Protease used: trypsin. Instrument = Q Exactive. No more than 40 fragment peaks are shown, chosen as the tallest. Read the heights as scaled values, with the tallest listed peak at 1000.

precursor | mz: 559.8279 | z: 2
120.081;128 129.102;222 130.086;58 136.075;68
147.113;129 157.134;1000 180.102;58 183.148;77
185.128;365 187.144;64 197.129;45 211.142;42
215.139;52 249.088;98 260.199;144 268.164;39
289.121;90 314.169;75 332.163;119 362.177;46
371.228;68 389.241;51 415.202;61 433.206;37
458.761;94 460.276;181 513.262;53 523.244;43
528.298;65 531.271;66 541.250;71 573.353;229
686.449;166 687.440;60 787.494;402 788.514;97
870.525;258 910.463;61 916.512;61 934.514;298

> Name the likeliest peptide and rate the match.
AIM[Oxidation]TLLAELK
Certainty: 99%

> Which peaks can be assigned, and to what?
y1+ = 147.113; y2+ = 260.199; y3+ = 389.241; y4+ = 460.276; y5+ = 573.353; y6+ = 686.449; y7+ = 787.494; y8+ = 934.514; b2+ = 185.128; b3+ = 332.163; b4+ = 433.206; y1-H2O+ = 129.102; y1-NH3+ = 130.086; y3-H2O+ = 371.228; y8-CH4SO+ = 870.525; y8-H2O+ = 916.512; y8-H2O++ = 458.761; b3-CH4SO+ = 268.164; b4-H2O+ = 415.202; a2+ = 157.134; int TL-CO = 187.144; int TL-H2O = 197.129; int TL = 215.139; int M[Oxidation]T = 249.088; int LAE = 314.169; int IM[Oxidation]T = 362.177

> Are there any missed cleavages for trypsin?
No missed cleavages.

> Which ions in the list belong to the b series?
b2, b3 and b4.